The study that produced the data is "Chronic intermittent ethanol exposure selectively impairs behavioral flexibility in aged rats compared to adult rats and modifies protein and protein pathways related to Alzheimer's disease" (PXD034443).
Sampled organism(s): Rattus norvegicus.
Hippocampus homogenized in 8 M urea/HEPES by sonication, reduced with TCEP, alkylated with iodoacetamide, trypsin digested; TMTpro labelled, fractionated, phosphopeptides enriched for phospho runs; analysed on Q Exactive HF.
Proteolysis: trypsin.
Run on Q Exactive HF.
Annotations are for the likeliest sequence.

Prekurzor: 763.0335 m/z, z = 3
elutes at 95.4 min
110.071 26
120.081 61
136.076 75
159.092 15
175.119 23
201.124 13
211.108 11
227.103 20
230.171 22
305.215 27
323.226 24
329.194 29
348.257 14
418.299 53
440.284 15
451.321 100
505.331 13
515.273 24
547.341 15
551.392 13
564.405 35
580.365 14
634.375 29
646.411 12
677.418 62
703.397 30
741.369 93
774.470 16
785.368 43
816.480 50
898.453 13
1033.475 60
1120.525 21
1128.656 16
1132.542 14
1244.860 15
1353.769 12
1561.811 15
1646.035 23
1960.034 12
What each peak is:
imm(Y): 136.076
imm(W): 159.092
y(1): 175.119
int(EP): 227.103
intact tag: 305.215
y(3): 329.194
b(1): 418.299
b(2): 505.331
y(4): 515.273
b(3): 634.375
y(6): 741.369
b(4): 785.368
b(5): 898.453
y(8): 1033.475
y(9): 1132.542
Rank 1: [TMTpro]-LSEC[Trioxidation]LQEVYEPEWPGR
P(correct): 0.90
Elemental formula: C94[13C]7H152N22[15N]2O34S
Calculated monoisotopic mass: 2286.0799 Da
Explained intensity: 45%
Backbone bonds with an ion: 11 of 15
Protein's organism: Rattus norvegicus
Measured neutral mass: 2286.079 Da
Stretches of unproven order: Q6-E7, Y9-E10, P11-E12, P14-G15